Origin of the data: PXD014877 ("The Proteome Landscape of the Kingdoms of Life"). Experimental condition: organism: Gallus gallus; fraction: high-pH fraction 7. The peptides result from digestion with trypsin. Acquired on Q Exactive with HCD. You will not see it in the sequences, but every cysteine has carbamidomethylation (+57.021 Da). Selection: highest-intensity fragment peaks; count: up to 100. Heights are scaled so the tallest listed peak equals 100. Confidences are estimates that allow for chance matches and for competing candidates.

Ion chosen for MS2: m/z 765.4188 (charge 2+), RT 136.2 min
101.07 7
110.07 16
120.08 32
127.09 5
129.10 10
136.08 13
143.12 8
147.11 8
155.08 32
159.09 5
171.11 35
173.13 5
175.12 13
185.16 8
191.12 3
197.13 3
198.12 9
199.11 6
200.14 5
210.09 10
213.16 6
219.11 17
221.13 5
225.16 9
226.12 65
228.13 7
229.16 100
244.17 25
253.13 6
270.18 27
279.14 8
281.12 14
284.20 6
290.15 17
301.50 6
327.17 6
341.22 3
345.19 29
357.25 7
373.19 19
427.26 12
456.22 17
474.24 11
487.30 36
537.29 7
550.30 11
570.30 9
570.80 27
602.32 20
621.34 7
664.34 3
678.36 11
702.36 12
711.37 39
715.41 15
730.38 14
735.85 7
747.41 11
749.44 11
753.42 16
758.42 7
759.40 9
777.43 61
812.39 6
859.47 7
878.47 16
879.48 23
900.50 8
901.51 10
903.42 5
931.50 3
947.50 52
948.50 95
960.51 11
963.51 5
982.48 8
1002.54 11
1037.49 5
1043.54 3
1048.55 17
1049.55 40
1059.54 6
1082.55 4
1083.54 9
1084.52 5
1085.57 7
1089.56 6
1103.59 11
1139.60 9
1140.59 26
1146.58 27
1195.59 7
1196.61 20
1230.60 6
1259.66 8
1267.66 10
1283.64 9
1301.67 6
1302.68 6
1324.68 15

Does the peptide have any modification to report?
The answer is no.

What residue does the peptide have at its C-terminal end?
L/I (leucine or isoleucine).

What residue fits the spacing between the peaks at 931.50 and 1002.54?
Taking the difference yields 71.04, in agreement with alanine (A), residue mass 71.04.

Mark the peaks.
y2: 229.16
y4: 427.26
y8: 753.42
b2: 171.11
b5: 550.30
b6: 621.34
b7: 678.36
b8: 777.43
b10: 931.50
b11: 1002.54
b12: 1103.59
b14: 1301.67
b12-H2O: 1085.57
a2: 143.12
int(PGA): 226.12
int(AGV): 228.13
int(PGAT): 327.17
int(LAGV): 341.22
imm. H: 110.07
b14 isotope: 1302.68

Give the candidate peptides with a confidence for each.
GLEHLAGVPGATPTPL [confident, 99%]

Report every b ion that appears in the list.
b2, b5, b6, b7, b8, b10, b11, b12 and b14.

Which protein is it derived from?
Sorting nexin 7 (SNX7, A0A8V0ZR21, Gallus gallus), residues 19 to 34.

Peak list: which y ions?
y2, y4 and y8.

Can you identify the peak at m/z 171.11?
The m/z 171.11 peak is b2, meaning the first 2 residues (GL), charge 1+.